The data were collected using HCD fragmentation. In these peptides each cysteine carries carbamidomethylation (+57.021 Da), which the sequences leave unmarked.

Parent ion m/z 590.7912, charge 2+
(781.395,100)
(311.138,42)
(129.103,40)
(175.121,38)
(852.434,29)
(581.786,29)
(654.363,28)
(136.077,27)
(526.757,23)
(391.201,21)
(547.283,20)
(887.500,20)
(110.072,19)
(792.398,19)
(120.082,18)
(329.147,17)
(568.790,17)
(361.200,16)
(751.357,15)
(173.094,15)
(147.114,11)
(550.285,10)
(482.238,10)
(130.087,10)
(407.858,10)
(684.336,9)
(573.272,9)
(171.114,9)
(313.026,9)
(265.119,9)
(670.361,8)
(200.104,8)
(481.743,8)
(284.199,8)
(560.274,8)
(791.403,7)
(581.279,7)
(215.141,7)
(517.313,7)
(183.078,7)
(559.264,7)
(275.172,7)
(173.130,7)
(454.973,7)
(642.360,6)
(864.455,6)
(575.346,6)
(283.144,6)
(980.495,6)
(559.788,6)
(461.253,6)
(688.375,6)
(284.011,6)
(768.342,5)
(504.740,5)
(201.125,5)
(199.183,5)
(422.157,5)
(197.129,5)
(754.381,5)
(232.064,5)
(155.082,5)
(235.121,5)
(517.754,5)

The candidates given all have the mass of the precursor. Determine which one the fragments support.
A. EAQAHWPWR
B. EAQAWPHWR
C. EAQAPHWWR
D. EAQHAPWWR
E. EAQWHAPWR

Answer: C
Ion types: b and y; matched: 7 for A, 7 for B, 9 for C, 6 for D and 5 for E.

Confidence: almost certain
Ions assigned: 781.395 (y5), 311.138 (b3-18), 175.121 (y1), 852.434 (y6), 581.786 (precursor-18^2), 391.201 (y5^2), 547.283 (y3), 110.072 (immonium H), 329.147 (b3), 361.200 (y2), 173.094 (a2), 482.238 (y7-17^2), 684.336 (y4), 200.104 (int. AQ), 183.078 (b2-18), 980.495 (y7), 235.121 (int. PH), 517.754 (y8-17^2)